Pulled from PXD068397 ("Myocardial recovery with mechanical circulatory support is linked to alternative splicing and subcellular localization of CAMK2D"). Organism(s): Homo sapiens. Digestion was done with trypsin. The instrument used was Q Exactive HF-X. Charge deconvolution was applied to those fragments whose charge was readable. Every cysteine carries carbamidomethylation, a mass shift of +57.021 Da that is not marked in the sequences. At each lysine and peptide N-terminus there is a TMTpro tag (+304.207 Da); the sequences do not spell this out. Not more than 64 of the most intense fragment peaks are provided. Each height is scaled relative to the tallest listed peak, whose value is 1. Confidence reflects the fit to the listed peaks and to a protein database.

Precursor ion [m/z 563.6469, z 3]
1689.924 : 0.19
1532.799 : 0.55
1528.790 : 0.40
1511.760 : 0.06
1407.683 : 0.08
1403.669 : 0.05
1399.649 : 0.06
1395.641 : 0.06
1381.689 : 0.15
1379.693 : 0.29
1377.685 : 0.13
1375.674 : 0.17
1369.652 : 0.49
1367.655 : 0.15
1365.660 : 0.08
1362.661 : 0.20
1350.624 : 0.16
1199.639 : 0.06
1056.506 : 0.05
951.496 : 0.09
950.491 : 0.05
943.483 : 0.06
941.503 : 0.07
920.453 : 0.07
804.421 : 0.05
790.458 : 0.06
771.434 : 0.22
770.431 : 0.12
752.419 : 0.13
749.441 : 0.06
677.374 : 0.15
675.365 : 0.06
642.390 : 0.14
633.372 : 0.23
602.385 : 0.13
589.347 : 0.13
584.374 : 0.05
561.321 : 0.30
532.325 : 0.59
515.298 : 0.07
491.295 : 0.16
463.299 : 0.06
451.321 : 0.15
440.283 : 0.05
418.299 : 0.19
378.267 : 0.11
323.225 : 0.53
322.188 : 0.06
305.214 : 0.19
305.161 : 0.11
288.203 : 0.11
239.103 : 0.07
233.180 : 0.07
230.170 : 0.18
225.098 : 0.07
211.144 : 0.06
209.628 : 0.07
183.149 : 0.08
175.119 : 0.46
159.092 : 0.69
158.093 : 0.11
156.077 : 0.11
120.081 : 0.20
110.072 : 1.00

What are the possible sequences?
LPSHSDFLAELR
Match confidence: very strong, 99%

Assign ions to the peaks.
175.119 y1 +R
288.203 y2 +L
950.491 y8
418.299 b1 +L
602.385 b3 +PS
941.503 b6 +HSD
158.093 y1-NH3
584.374 b3-H2O
110.072 H immonium
120.081 F immonium
305.214 cleaved tag

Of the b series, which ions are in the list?
b1, b3 and b6.

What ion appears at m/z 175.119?
m/z 175.119 = y1; the last residue (R), charge 1+.

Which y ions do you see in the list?
y1, y2 and y8.

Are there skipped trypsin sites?
No site was missed.